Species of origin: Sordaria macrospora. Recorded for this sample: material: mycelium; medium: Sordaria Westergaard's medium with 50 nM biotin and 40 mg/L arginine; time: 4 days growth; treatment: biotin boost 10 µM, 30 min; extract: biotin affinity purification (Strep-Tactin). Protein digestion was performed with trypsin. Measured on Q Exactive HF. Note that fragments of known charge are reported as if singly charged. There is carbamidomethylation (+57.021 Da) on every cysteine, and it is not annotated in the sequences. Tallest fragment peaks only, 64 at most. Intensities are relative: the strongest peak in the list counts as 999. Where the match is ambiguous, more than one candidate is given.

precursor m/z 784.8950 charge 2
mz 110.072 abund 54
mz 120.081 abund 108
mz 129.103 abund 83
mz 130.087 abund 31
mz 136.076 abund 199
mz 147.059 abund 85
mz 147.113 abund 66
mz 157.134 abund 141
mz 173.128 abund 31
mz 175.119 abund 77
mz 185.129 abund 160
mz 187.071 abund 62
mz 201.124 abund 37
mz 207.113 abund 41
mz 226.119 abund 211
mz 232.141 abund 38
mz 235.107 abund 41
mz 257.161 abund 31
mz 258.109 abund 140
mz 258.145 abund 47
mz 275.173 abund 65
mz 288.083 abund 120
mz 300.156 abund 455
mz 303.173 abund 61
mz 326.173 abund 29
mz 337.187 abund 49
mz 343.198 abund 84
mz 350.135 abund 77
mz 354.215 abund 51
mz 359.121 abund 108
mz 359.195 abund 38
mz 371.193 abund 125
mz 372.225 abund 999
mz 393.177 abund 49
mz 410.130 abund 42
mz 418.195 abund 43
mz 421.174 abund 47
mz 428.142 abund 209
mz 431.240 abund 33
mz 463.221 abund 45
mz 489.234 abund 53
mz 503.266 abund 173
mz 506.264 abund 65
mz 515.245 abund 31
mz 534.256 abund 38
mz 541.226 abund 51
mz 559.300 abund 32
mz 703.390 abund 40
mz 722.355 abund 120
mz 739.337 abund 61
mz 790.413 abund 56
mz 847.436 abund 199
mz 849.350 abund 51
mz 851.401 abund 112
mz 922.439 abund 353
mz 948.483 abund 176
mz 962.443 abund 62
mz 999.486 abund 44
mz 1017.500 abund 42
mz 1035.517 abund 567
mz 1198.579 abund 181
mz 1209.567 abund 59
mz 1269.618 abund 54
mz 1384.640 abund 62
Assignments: {"y3": 372.225, "y10": 1035.517, "b3": 300.156, "int(PQ)": 226.119, "imm. Y": 136.076, "y8": 847.436, "y11": 1198.579, "y9": 948.483, "y4": 503.266, "b2": 185.129, "a2": 157.134, "int(ADA)": 258.109, "b4": 371.193, "a4": 343.198, "y1-H2O": 129.103, "int(DAY)": 350.135, "y1": 147.113, "y2": 275.173, "a5": 506.264, "int(AD)": 187.071, "y13": 1384.640, "y7": 790.413, "y12": 1269.618, "y3-H2O": 354.215, "y2-NH3": 258.145, "int(ADAY)": 421.174, "y10-H2O": 1017.500, "int(AY)": 235.107, "int(AY-CO)": 207.113, "b5": 534.256, "int(SL)": 201.124, "y1-NH3": 130.087, "y2-H2O": 257.161, "int(SL-CO)": 173.128}
Peptide call: LADAYSTGSSLMPQK - 90%
Molecular formula: C67H109N17O24S; Precursor error: +12.9 ppm; Matched intensity: 68%; Bond coverage: 11 of 14; Taxon: Sordaria macrospora; Neutral mass: 1567.775 Da